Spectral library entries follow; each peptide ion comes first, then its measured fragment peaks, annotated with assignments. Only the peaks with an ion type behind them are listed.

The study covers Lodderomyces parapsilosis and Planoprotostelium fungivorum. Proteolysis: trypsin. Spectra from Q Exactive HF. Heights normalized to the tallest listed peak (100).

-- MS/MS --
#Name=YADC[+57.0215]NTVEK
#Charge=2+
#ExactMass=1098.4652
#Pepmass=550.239
#mz|INTENSITY (%)|annotation
129.102|6|y1-H2O
130.086|5|y1-NH3
136.075|100|imm Y
147.113|6|y1
207.112|27|a2
216.097|3|int. NT
235.107|4|b2
258.144|7|y2-H2O
275.080|2|int. C[+57.0215]N
276.064|6|int. DC[+57.0215]
276.155|7|y2
375.224|6|y3
376.126|2|int. C[+57.0215]NT
390.105|3|int. DC[+57.0215]N
476.271|3|y4
590.317|3|y5
750.342|3|y6
865.366|5|y7
936.408|5|y8
Probability: 99%

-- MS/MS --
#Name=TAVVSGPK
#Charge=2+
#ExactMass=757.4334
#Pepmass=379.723
#mz|INTENSITY (%)|annotation
129.102|23|y1-H2O
130.086|11|y1-NH3
145.097|100|a2
147.113|11|y1
173.092|46|b2
226.155|20|y2-H2O
244.165|34|y2
301.186|37|y3
388.220|53|y4
487.286|29|y5
586.356|50|y6
657.385|10|y7
Probability: 99%

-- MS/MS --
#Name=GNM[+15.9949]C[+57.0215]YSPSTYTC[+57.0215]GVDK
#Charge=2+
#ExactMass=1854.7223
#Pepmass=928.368
#mz|INTENSITY (%)|annotation
129.102|27|y1-H2O
136.075|40|imm Y
172.070|39|b2
255.109|52|b3-CH4SO
262.084|37|int. NM[+15.9949]
262.137|31|y2
319.107|100|b3
418.229|52|y4
432.153|24|int. C[+57.0215]GVD
578.262|57|y5
679.308|67|y6
842.366|53|y7
1127.493|67|y10
1214.532|32|y11
Probability: 99%

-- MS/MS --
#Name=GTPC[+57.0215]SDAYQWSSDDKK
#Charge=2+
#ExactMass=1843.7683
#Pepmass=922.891
#mz|INTENSITY (%)|annotation
129.102|100|y1-H2O
130.086|28|y1-NH3
133.042|21|imm C(cam)
136.074|30|imm Y
147.112|24|y1
159.091|18|imm W
275.209|92|y2
345.123|23|int. PC[+57.0215]S
363.095|39|int. C[+57.0215]SD
390.232|42|y3
460.148|84|int. PC[+57.0215]SD
503.190|22|b5
531.185|28|int. PC[+57.0215]SDA
592.292|40|y5
679.320|75|y6
694.249|26|int. PC[+57.0215]SDAY
865.398|56|y7
976.423|25|y8-NH3
1156.518|41|y9
1429.621|23|y12
Probability: 99%

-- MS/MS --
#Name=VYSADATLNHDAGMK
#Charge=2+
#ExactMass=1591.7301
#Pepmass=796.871
#mz|INTENSITY (%)|annotation
130.087|11|y1-NH3
136.076|100|imm Y
159.076|11|int. SA
235.144|56|a2
263.139|17|b2
274.104|15|int. SAD
332.163|12|b3-H2O
406.213|20|y4
521.238|14|y5
658.299|15|y6
885.413|11|y8
986.468|12|y9
1057.499|15|y10
1330.590|10|y13
Probability: 99%